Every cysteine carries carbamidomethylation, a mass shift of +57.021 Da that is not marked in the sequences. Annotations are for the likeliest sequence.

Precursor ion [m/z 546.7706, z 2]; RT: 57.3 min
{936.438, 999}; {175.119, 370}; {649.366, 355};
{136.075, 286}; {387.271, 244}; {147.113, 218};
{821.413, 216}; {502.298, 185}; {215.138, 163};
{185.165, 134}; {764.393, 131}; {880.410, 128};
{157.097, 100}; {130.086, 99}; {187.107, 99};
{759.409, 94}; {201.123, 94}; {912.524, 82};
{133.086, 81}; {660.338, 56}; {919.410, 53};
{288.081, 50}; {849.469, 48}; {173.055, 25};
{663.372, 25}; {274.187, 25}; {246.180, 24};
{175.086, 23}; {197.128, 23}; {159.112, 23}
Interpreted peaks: 157.097 b2 | 173.055 internal DG | 175.119 y1 | 274.187 y2 | 288.081 internal DGD | 387.271 y3 | 502.298 y4 | 649.366 y5 | 764.393 y6 | 821.413 y7 | 919.410 y8-NH3 | 936.438 y8
Best candidate: GVDGDFDLVR - 99%
Modifications: none; Elemental formula: C47H73N13O17; Precursor error: +1.7 ppm; Share of listed intensity explained: 62%

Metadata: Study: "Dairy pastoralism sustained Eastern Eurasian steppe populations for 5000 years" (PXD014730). The sample: organism: Homo sapiens (ancient); material: dental calculus; extract: demineralized, SP3 protein extraction. The digest was prepared with trypsin. The mass spectrometer was Q Exactive.